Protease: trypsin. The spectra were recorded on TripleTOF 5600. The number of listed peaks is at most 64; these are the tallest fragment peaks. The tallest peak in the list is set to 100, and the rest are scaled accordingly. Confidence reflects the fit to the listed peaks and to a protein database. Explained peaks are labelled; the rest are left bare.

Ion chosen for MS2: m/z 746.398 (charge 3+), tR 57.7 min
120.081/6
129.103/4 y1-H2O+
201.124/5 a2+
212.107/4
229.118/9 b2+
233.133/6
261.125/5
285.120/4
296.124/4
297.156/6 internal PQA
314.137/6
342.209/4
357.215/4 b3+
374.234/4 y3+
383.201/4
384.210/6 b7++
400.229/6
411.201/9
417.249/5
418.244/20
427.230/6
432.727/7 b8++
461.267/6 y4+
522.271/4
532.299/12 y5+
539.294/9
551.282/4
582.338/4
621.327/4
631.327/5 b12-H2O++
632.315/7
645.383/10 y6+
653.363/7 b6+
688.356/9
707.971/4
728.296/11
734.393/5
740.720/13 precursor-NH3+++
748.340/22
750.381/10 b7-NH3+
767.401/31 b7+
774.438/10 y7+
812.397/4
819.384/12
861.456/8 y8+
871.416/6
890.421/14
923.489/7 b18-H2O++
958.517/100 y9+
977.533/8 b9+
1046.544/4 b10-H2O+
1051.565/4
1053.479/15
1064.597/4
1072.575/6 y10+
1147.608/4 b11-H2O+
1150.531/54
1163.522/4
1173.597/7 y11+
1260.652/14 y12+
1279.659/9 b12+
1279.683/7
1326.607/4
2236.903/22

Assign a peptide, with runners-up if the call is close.
DIKPQANPLSTNPSEIASNIK
Chance of being right: 99%

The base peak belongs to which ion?
At m/z 958.517 the ion is y9+, which denotes the last 9 residues (PSEIASNIK), charge 1+.

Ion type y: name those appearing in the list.
y3, y4, y5, y6, y7, y8, y9, y10, y11 and y12.

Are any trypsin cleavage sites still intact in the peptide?
Count: 0.